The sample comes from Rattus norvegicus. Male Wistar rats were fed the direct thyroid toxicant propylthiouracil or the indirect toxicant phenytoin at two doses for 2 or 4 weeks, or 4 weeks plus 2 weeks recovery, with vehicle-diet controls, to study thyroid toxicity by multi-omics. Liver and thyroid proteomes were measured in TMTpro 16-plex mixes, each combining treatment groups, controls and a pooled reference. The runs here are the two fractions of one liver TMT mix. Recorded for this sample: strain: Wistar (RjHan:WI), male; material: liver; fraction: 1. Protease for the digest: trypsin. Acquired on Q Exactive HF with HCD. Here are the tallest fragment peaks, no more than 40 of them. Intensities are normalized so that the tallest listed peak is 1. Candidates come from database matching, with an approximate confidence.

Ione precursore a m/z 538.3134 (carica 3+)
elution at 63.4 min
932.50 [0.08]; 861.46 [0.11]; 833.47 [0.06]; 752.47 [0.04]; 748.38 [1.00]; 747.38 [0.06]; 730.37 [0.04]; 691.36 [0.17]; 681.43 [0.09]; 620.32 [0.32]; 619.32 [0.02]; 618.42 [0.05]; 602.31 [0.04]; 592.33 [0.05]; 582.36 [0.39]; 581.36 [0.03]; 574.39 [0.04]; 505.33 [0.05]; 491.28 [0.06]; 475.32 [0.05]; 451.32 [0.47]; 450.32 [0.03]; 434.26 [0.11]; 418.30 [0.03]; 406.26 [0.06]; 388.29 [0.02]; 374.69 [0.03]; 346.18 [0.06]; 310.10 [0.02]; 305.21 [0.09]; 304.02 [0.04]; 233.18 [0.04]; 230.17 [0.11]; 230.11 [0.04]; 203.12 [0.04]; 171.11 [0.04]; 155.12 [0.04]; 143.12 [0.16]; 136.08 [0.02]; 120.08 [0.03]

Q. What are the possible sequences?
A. [TMTpro]-EGEAGIAVMK[TMTpro], 99%

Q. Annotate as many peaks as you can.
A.
- 143.12: int GI-CO
- 171.11: int GI
- 305.21: intact tag
- 406.26: a1
- 434.26: b1
- 451.32: y1
- 491.28: b2
- 582.36: y2
- 592.33: a3
- 602.31: b3-H2O
- 620.32: b3
- 681.43: y3
- 691.36: b4
- 730.37: b5-H2O
- 748.38: b5
- 752.47: y4
- 833.47: a6
- 861.46: b6
- 932.50: b7

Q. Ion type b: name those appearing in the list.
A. b1, b2, b3, b4, b5, b6 and b7.

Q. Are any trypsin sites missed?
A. None.

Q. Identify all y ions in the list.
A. y1, y2, y3 and y4.

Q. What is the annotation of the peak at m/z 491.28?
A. m/z 491.28 is identified as b2, representing the first 2 residues (EG), charge 1+.